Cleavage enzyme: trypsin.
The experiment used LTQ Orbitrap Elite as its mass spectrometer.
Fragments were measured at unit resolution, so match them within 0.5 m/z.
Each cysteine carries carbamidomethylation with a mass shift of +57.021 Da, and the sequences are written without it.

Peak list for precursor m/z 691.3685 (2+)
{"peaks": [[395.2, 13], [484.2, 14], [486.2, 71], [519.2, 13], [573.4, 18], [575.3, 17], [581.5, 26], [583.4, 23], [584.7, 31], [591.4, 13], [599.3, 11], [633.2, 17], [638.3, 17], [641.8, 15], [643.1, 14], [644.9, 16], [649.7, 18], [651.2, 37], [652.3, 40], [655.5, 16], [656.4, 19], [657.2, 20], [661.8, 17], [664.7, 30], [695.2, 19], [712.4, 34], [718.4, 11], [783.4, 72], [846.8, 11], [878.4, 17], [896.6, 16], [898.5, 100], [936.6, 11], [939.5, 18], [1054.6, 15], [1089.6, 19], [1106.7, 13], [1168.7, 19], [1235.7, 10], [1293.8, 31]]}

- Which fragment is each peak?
  y4 486.2, y5 573.4, y7 783.4, y8 898.5, y9 1054.6, y10 1168.7, y10 2+ 584.7, y11 2+ 641.8, b4 484.2, b5 599.3, b6 712.4, b8 896.6, b10 1106.7, b11 1235.7, b8-H2O 878.4, b10-NH3 1089.6

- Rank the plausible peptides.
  {"VNNK(fo)DLPSPIEK": "90%"}

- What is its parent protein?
  Ig gamma-2C chain C region (P20762, Rattus norvegicus), residues 205 to 216 (shared; other genes: 1).

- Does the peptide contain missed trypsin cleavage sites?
  No missed cleavages.

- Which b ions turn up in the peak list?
  b4, b5, b6, b8, b10 and b11.